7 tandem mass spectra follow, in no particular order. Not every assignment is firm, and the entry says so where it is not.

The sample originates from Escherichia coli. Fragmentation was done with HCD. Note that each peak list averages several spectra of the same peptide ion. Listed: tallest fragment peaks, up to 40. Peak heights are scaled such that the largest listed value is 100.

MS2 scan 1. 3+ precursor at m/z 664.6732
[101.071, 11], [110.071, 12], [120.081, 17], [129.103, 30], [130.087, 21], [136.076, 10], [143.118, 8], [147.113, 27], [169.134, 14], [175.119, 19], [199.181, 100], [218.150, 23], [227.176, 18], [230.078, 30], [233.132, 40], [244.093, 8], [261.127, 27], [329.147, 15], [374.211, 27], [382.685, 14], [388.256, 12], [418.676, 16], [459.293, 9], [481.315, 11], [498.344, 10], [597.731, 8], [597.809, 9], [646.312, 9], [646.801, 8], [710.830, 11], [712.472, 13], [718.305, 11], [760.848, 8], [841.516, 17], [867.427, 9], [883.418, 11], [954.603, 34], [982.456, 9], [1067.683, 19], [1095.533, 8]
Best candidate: LINDVQDVLDEQLAGLAK, carrying a potassium ion in place of a proton (+37.956 Da) at an undetermined site (prob. 99%)
Peak identities: 101.071 (imm. Q); 129.103 (y(1)-H2O); 130.087 (y(1)-NH3); 147.113 (y(1)); 199.181 (a(2)); 218.150 (y(2)); 227.176 (b(2)); 329.147 (int. NDV); 388.256 (y(4)); 459.293 (y(5)); 597.809 (y(11) 2+); 646.312 (y(12)-H2O 2+); 646.801 (y(12)-NH3 2+); 710.830 (y(13)-NH3 2+); 867.427 (y(8)); 883.418 (y(16) 2+); 982.456 (y(9)); 1095.533 (y(10))

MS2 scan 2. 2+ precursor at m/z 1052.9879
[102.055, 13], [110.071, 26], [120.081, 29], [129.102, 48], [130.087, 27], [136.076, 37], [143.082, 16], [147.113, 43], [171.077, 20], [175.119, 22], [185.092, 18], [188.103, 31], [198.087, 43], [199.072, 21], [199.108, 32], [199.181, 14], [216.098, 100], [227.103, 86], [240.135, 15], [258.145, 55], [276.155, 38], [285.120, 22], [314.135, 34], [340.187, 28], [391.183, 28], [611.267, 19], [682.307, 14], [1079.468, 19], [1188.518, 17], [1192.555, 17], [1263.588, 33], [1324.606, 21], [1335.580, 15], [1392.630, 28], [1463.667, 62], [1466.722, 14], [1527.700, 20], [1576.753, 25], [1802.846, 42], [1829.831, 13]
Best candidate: NTSPEIAEAIFEVAGYDEK, carrying a sodium ion in place of a proton (+21.982 Da) at an undetermined site (prob. 99%)
Peak identities: 102.055 (imm. E); 120.081 (imm. F); 129.102 (y(1)-H2O); 130.087 (y(1)-NH3); 136.076 (imm. Y); 147.113 (y(1)); 185.092 (int. SP); 188.103 (a(2)); 198.087 (b(2)-H2O); 199.072 (b(2)-NH3); 199.108 (int. PE-CO); 216.098 (b(2)); 227.103 (int. PE); 258.145 (y(2)-H2O); 276.155 (y(2)); 285.120 (b(3)-H2O); 314.135 (int. SPE); 340.187 (int. PEI); 391.183 (y(3)); 611.267 (y(5)); 682.307 (y(6)); 1079.468 (y(9)); 1192.555 (y(10)); 1263.588 (y(11)); 1324.606 (b(12)); 1392.630 (y(12)); 1463.667 (y(13)); 1576.753 (y(14)); 1802.846 (y(16)); 1829.831 (b(17))

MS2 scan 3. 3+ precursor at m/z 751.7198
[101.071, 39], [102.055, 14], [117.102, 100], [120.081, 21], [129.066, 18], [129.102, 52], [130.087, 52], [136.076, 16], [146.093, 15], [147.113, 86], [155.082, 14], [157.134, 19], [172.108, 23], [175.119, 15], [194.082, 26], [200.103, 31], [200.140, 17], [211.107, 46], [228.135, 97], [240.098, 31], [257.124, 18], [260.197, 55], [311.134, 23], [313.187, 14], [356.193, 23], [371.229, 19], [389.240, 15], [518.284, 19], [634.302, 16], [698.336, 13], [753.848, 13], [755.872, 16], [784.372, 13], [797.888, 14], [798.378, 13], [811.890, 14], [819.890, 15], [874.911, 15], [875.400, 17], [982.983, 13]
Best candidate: VQQAIDTITLLQMEIEELK with a potassium ion in place of a proton (+37.956 Da) (unlocalised) (prob. 90%)
Peak identities: 101.071 (imm. Q); 102.055 (imm. E); 129.102 (y(1)-H2O); 130.087 (y(1)-NH3); 147.113 (y(1)); 172.108 (int. QA-CO); 200.103 (int. QA); 200.140 (a(2)); 211.107 (b(2)-NH3); 228.135 (b(2)); 257.124 (int. QQ); 260.197 (y(2)); 313.187 (int. QAI); 356.193 (b(3)); 371.229 (y(3)-H2O); 389.240 (y(3)); 518.284 (y(4))

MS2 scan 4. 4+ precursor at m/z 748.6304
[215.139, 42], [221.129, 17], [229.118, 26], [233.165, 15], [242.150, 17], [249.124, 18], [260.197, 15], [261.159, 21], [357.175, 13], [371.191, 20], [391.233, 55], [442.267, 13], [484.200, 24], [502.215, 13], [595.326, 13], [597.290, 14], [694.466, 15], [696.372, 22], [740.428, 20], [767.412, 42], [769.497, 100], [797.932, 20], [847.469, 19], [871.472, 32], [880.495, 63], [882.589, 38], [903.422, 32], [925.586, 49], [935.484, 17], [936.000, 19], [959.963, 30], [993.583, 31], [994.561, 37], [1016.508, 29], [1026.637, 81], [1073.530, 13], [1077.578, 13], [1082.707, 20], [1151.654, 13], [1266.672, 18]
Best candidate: AQNFEAVAQYQFDFGLRPSLAYLQSK (prob. 45%) or AQNFEAVAQYQFDFGLRPSVAYL[Methyl]QSK (prob. 15%)
More than one sequence is compatible with the scan.
Peak identities (best match): 740.428 (y(13) 2+); 797.932 (y(14) 2+); 871.472 (y(15) 2+); 935.484 (y(16) 2+); 936.000 (y(16) 2+ iso1)

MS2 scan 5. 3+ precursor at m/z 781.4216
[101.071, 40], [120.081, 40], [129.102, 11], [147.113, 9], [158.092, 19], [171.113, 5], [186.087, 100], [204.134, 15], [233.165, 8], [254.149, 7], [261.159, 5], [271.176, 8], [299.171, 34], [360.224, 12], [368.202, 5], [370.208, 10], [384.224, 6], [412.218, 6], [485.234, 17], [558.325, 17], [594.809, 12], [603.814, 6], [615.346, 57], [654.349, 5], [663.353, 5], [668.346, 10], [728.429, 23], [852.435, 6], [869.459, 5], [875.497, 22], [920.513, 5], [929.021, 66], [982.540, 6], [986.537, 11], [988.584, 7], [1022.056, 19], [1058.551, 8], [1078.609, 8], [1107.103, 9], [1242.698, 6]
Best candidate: [Carboxymethyl]-AGLADPNRPIGSFLFLGPTGVGK (prob. 99%)
Cleavages seen: 12 of 22
Peak identities: 120.081 (imm. F); 129.102 (y(1)-H2O); 147.113 (y(1)); 171.113 (int. GL); 204.134 (y(2)); 233.165 (int. FL-CO); 261.159 (int. FL); 299.171 (y(7)-H2O 2+); 360.224 (y(4)); 368.202 (int. PNR); 412.218 (int. PTGVG); 558.325 (y(6)); 615.346 (y(7)); 728.429 (y(8)); 875.497 (y(9)); 920.513 (y(18)-NH3 2+); 929.021 (y(18) 2+); 986.537 (y(19) 2+); 988.584 (y(10)); 1022.056 (y(20) 2+); 1107.103 (y(22) 2+)

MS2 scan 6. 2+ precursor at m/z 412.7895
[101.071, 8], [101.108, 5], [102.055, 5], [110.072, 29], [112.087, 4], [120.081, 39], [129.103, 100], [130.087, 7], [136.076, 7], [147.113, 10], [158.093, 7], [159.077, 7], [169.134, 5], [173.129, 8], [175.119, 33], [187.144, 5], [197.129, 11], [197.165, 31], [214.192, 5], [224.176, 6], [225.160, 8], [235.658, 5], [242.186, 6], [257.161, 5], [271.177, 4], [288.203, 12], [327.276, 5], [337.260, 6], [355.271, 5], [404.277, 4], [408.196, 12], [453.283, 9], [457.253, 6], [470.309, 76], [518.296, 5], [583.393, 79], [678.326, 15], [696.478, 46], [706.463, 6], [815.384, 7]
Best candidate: KILPVVR (prob. 90%) or KLLPVVR (prob. 10%)
Cleavages seen: 4 of 6
Peak identities (best match): 101.108 (a(1)); 112.087 (imm. R-NH3); 158.093 (y(1)-NH3); 169.134 (int. PV-CO); 175.119 (y(1)); 197.129 (int. PV); 214.192 (a(2)); 224.176 (b(2)-H2O); 225.160 (b(2)-NH3); 235.658 (y(4) 2+); 242.186 (b(2)); 257.161 (y(2)-NH3); 327.276 (a(3)); 337.260 (b(3)-H2O); 355.271 (b(3)); 404.277 (p-NH3 2+); 453.283 (y(4)-NH3); 470.309 (y(4)); 583.393 (y(5)); 696.478 (y(6))

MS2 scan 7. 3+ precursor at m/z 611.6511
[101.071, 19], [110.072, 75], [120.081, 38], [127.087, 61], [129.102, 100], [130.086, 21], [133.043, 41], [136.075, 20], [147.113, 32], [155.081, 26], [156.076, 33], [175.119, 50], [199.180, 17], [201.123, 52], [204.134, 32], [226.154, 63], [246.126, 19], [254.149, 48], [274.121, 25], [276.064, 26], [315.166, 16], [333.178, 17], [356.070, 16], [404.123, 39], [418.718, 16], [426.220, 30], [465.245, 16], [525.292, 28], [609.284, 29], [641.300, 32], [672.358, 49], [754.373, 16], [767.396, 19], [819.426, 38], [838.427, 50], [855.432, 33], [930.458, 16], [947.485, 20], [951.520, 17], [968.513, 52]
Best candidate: KVD[Carboxy]IGTSHIAGYTLEGK (prob. 90%)
Cleavages seen: 6 of 16
Peak identities: 110.072 (imm. H); 129.102 (y(1)-H2O); 130.086 (y(1)-NH3); 136.075 (imm. Y); 147.113 (y(1)); 204.134 (y(2)); 315.166 (y(3)-H2O); 333.178 (y(3)); 767.396 (y(7)); 838.427 (y(8)); 951.520 (y(9))